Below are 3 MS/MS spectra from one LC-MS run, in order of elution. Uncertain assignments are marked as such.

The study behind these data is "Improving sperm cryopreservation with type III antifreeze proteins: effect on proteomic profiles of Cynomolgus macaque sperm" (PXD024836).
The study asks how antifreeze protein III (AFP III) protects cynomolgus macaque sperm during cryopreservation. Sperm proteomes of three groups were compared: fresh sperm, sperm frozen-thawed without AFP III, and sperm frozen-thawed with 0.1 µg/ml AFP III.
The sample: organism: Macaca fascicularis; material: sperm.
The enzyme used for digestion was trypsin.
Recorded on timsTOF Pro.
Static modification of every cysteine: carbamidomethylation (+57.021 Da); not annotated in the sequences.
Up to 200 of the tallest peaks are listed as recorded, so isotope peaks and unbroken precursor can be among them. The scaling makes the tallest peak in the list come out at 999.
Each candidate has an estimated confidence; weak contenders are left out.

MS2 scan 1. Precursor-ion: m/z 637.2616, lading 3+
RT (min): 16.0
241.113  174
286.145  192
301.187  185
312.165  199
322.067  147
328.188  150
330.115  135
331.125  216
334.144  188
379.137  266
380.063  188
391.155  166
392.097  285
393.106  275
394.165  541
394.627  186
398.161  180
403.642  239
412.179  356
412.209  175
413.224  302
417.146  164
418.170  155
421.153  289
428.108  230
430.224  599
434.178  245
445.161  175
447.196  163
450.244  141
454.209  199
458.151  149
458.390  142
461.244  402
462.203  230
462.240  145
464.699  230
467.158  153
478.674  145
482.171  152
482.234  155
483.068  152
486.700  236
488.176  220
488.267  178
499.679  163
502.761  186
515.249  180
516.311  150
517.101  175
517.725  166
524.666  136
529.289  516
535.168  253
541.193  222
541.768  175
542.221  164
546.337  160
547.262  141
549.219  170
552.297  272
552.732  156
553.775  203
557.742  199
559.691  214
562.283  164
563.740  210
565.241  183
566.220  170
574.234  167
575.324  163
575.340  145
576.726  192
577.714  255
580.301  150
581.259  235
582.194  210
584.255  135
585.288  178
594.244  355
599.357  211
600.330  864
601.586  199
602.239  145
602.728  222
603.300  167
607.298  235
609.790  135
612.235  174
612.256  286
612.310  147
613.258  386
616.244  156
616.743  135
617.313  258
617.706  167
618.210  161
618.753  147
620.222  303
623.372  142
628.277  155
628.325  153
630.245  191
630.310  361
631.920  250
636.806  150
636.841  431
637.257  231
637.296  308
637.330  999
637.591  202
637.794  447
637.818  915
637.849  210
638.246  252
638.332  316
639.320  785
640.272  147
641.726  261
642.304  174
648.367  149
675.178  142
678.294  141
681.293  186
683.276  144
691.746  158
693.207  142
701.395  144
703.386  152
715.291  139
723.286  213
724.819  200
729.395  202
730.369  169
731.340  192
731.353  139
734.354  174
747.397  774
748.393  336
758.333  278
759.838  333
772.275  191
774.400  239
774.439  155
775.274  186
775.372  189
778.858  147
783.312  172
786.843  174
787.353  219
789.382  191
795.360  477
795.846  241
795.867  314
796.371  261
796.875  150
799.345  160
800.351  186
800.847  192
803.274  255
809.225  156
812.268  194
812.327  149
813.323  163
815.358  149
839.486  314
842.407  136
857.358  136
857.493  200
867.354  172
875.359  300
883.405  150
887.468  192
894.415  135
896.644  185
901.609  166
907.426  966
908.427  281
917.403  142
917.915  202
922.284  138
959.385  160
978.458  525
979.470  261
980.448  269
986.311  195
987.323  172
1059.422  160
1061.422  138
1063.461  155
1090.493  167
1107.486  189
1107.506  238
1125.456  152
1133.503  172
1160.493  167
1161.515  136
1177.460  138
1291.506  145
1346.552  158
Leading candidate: CCAAD[Dehydrated]DKEACFAVEGPK [0.45]; or CCAADD[Dehydrated]KEACFAVEGPK [0.45]
Neutral mass: 1908.763 Da
Fragment ions for the first candidate:
  301.19 y(3)
  379.14 internal-ACF
  412.18 internal-AD[Dehydrated]DK
  430.22 y(4)
  458.15 b(8)-NH3++
  529.29 y(5)
  582.19 b(10)++
  600.33 y(6)
  609.79 y(11)-NH3++
  675.18 b(6)
  730.37 y(7)-NH3
  747.40 y(7)
  748.39 y(7) M+1
  759.84 y(14)++
  775.27 a(7)
  786.84 y(15)-NH3++
  795.36 y(15)++
  795.87 y(15)++ M+1
  796.37 y(15)++ M+2
  796.88 y(15)++ M+3
  803.27 b(7)
  907.43 y(8)
  908.43 y(8) M+1
  978.46 y(9)
  979.47 y(9) M+1
  1107.51 y(10)

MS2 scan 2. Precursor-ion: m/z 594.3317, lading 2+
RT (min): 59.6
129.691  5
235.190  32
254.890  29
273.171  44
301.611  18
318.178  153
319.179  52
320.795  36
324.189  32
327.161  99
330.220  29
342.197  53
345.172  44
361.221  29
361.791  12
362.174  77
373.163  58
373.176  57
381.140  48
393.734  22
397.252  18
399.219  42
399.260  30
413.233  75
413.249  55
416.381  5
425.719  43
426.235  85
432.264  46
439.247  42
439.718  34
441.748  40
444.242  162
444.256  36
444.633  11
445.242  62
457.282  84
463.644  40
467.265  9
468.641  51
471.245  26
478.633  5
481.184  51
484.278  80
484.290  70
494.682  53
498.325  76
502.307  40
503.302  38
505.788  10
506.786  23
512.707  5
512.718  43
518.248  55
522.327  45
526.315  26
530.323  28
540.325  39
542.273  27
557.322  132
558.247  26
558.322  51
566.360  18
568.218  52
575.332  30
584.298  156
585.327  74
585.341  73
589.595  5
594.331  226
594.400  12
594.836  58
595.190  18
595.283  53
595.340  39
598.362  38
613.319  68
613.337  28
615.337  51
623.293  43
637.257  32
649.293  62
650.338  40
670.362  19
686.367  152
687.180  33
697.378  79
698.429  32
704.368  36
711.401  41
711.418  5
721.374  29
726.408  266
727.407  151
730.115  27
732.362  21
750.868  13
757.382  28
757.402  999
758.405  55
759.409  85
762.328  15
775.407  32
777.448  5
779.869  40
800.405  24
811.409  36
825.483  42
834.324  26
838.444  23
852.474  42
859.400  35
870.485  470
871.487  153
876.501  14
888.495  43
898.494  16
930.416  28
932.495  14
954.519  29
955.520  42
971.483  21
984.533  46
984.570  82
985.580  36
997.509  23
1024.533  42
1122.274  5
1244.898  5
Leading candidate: GFIIAEIVE[Dehydrated]SK [0.45]; or GFIIAEIVES[Dehydrated]K [0.40]
Neutral mass: 1186.649 Da
Fragment ions for the first candidate:
  318.18 b(3)
  319.18 b(3) M+1
  324.19 internal-IVE[Dehydrated]
  327.16 y(3)-H2O
  342.20 internal-EIV
  345.17 y(3)
  413.23 internal-AEIV
  413.25 b(4)-H2O
  426.24 y(4)-H2O
  444.24 y(4)
  445.24 y(4) M+1
  484.29 b(5)-H2O
  557.32 y(5)
  558.32 y(5) M+1
  585.33 precursor-H2O++
  594.33 precursor++
  594.84 precursor++ M+1
  595.34 precursor++ M+2
  686.37 y(6)
  726.41 b(7)-H2O
  727.41 b(7)-H2O M+1
  757.40 y(7)
  758.41 y(7) M+1
  825.48 b(8)-H2O
  852.47 y(8)-H2O
  870.49 y(8)
  871.49 y(8) M+1
  954.52 b(9)

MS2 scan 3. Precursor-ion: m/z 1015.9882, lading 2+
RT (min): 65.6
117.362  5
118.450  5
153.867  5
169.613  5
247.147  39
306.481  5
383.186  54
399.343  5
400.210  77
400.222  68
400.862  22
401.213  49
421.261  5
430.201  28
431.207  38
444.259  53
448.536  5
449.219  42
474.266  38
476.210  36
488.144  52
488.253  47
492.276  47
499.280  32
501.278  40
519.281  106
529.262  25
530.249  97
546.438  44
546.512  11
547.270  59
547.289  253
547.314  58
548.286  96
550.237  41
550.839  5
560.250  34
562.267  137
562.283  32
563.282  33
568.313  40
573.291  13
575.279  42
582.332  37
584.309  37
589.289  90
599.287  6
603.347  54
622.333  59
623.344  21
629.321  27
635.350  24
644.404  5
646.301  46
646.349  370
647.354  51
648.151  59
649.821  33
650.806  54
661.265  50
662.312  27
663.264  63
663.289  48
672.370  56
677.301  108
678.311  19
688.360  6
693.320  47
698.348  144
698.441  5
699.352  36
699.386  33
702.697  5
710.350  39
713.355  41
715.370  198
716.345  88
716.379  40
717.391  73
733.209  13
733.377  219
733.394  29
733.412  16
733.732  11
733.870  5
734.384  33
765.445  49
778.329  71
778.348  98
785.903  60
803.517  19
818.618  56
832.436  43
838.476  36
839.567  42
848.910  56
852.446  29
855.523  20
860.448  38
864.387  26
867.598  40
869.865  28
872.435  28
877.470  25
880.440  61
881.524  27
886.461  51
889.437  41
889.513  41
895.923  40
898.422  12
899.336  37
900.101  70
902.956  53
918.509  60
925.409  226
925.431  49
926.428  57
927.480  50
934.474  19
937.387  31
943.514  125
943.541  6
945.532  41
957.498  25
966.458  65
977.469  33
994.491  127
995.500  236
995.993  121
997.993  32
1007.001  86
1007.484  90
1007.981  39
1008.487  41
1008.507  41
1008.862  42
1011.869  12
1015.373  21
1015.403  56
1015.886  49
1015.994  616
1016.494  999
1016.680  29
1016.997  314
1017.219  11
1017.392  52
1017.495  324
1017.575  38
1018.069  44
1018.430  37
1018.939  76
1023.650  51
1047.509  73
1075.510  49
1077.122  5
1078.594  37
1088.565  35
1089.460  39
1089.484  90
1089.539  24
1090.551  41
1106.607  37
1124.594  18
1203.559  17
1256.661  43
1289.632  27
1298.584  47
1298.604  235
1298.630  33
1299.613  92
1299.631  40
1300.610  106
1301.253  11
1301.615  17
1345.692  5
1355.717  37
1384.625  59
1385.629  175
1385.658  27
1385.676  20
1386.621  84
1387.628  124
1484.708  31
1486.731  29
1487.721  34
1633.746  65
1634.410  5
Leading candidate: [Carbamyl]-VEKFVSPLYFTDCNLR [0.85]
Modified residues: carbamylation on the N-terminus; Neutral mass: 2029.962 Da; Residues the ladder does not order: V1-E2, P7-L8, C13-R16
Fragment ions:
  383.19 b(3)-NH3
  400.22 b(3)
  529.26 b(4)-H2O
  530.25 b(4)-NH3
  547.29 b(4)
  562.27 y(4)
  629.32 b(5)-NH3
  646.35 b(5)
  647.35 b(5) M+1
  677.30 y(5)
  693.32 y(11)++
  715.37 b(6)-H2O
  716.35 b(6)-NH3
  716.38 b(6)-H2O M+1
  733.38 b(6)
  778.35 y(6)
  880.44 y(14)++
  925.41 y(7)
  943.51 b(8)
  1007.00 precursor-H2O++
  1007.48 precursor-NH3++
  1007.98 precursor-NH3++ M+1
  1008.49 precursor-NH3++ M+2
  1015.99 precursor++
  1016.49 precursor++ M+1
  1017.00 precursor++ M+2
  1017.50 precursor++ M+3
  1088.57 b(9)-H2O
  1089.54 b(9)-NH3
  1106.61 b(9)
  1298.60 y(10)
  1299.61 y(10) M+1
  1300.61 y(10) M+2
  1301.62 y(10) M+3
  1385.63 y(11)
  1386.62 y(11) M+1
  1387.63 y(11) M+2
  1484.71 y(12)